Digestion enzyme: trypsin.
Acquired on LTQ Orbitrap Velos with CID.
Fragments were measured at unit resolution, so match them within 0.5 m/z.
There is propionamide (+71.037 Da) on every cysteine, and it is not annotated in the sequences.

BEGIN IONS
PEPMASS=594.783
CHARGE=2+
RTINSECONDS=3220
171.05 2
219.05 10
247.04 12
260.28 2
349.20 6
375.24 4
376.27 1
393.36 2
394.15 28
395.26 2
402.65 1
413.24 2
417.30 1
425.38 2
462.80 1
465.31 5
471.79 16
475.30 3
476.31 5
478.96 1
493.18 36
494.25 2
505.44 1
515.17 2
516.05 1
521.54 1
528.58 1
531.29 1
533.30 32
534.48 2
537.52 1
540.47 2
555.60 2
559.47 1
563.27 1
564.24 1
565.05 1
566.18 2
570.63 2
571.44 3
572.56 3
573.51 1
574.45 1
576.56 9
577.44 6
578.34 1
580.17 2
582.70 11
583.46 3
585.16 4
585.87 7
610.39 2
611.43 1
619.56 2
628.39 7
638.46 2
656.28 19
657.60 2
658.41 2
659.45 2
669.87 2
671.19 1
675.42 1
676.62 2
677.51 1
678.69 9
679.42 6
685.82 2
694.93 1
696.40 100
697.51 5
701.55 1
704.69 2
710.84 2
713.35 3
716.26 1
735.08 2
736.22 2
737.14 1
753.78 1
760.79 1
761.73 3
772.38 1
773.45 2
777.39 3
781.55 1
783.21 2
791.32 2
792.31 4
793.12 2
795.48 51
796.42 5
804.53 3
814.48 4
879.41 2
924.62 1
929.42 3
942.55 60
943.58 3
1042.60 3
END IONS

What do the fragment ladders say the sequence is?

The precursor has m/z 594.783 and charge 2+, which gives a neutral mass of 1187.551 Da.

y series, read from the C-terminus, beginning at water plus a proton (19.018):
y2 260.28: +241.26 = a gap that may be K/Q + L/I (this step gives no order)
y3 375.24: +114.96 = D
y4 476.31: +101.07 = T
y5 533.30: +56.99 = G
y6 696.40: +163.10 = Y
y7 795.48: +99.08 = V
y8 942.55: +147.07 = F
Subtracting the last y ion from MH+: 246.01 = a gap that may be D + M, or F + V, or M(+15.99) + V (this step gives no order)

b ladder, starting at 1.007 for a proton, read from the N-terminus:
b2 247.04: +246.03 = a gap that may be D + M, or F + V, or M(+15.99) + V (this step gives no order)
b3 394.15: +147.11 = F
b4 493.18: +99.03 = V
b5 656.28: +163.10 = Y
b6 713.35: +57.07 = G
b7 814.48: +101.13 = T
b8 929.42: +114.94 = D
b9 1042.60: +113.18 = L/I
End of the b ladder to MH+ - H2O: 127.95 = K/Q

These singly charged ions give only part of the sequence: (246.03 Da)FVYGTDL(K/Q). L = Leu or Ile.

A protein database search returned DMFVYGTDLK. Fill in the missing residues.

The gap of 246.03 is DM, calculated 246.067.
The peptide's calculated mass is 1187.553 Da.

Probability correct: 99%
Identified fragments: 260.28: y2, 375.24: y3, 476.31: y4, 533.30: y5, 696.40: y6, 795.48: y7, 942.55: y8, 471.79: y8(2+), 247.04: b2, 394.15: b3, 493.18: b4, 656.28: b5, 713.35: b6, 814.48: b7, 929.42: b8, 1042.60: b9, 679.42: y6-NH3, 777.39: y7-H2O, 475.30: b4-H2O, 219.05: a2, 465.31: a4, 585.87: prec-H2O(2+), 395.26: b3 M+1, 494.25: b4 M+1, 534.48: y5 M+1, 697.51: y6 M+1, 943.58: y8 M+1